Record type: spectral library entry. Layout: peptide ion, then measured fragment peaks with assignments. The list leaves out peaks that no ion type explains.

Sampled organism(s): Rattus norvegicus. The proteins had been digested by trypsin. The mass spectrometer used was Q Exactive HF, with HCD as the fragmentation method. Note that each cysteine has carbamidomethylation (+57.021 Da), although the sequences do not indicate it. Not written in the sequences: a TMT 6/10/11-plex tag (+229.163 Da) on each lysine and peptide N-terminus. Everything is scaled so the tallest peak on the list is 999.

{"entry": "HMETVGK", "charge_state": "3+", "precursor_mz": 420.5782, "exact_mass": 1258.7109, "mzs": [102.056, 104.053, 110.072, 230.170, 314.160, 355.678, 367.234, 376.276, 433.298, 532.366, 627.312, 633.418], "intensities": [121, 180, 230, 846, 188, 191, 447, 340, 999, 246, 152, 123], "ann": ["imm E", "imm M", "imm H", "whole tag", "b3²⁺", "b4-H2O²⁺", "b1", "y1", "y2", "y3", "b3", "y4"]}
Estimated confidence: secure, 98%

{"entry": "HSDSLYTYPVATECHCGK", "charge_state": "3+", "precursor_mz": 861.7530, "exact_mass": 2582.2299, "mzs": [110.072, 136.076, 169.134, 197.129, 230.171, 268.166, 365.698, 367.230, 376.276, 385.207, 433.297, 445.714, 466.737, 508.257, 510.234, 517.261, 560.757, 569.287, 589.785, 593.329, 596.279, 647.322, 647.822, 656.321, 694.338, 730.388, 769.407, 775.869, 890.427, 932.470, 1015.506, 1033.519, 1120.510, 1178.566, 1191.549, 1196.579, 1290.606, 1387.670, 1463.740], "intensities": [353, 999, 160, 180, 463, 252, 276, 285, 282, 144, 637, 272, 216, 871, 134, 333, 282, 528, 192, 914, 365, 117, 148, 209, 822, 572, 539, 160, 490, 423, 418, 528, 509, 328, 458, 691, 189, 807, 121], "ann": ["imm H", "imm Y", "int PV-CO", "int PV", "whole tag", "int PVA", "y4²⁺", "b1", "y1", "b5²⁺", "y2", "y5²⁺", "b6²⁺", "b7-H2O²⁺", "y6²⁺", "b7²⁺", "y7²⁺", "b3", "b8-H2O²⁺", "y3", "y8²⁺", "b9²⁺", "b9²⁺ M+1", "b4", "y10²⁺", "y4", "b5", "y11²⁺", "y5", "b6", "b7-H2O", "b7", "y7", "b8-H2O", "y8", "b8", "y9", "y10", "b11"]}
Estimated confidence: secure, 99%

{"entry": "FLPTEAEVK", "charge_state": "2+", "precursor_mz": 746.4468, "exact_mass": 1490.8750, "mzs": [120.081, 230.171, 349.243, 376.277, 377.238, 462.333, 475.347, 490.323, 587.374, 604.382, 675.436, 737.441, 737.921, 817.465, 1002.568, 1017.548, 1115.670, 1116.634], "intensities": [211, 999, 96, 441, 526, 103, 186, 568, 56, 127, 99, 95, 64, 62, 622, 103, 128, 91], "ann": ["imm F", "whole tag", "a1", "y1", "b1", "a2", "y2", "b2", "b3", "y3", "y4", "precursor-H2O²⁺", "precursor-NH3²⁺", "b5", "y7", "b7", "y8", "b8"]}
Estimated confidence: secure, 99%

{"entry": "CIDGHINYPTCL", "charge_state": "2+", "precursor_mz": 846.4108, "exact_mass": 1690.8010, "mzs": [110.072, 133.043, 136.076, 171.113, 199.108, 230.171, 262.086, 274.122, 292.133, 341.128, 359.139, 390.202, 463.243, 472.225, 490.234, 503.284, 511.259, 520.263, 593.287, 601.796, 618.313, 650.323, 653.298, 675.335, 692.335, 784.400, 812.395, 897.487, 925.487, 1039.522, 1174.589, 1202.585], "intensities": [274, 99, 95, 76, 103, 367, 145, 90, 733, 219, 230, 123, 268, 108, 999, 74, 64, 958, 72, 440, 460, 81, 228, 296, 73, 239, 720, 102, 402, 524, 251, 371], "ann": ["imm H", "imm C(cam)", "imm Y", "int PT-CO", "int PT", "whole tag", "int TC", "y2-H2O", "y2", "int PTC-H2O", "int PTC", "b1", "b6²⁺", "y4-H2O", "y4", "b2", "b7-H2O²⁺", "b7²⁺", "b8-NH3²⁺", "b8²⁺", "b3", "b9²⁺", "y5", "b4", "b10-NH3²⁺", "a5", "b5", "a6", "b6", "b7", "a8", "b8"]}
Estimated confidence: secure, 99%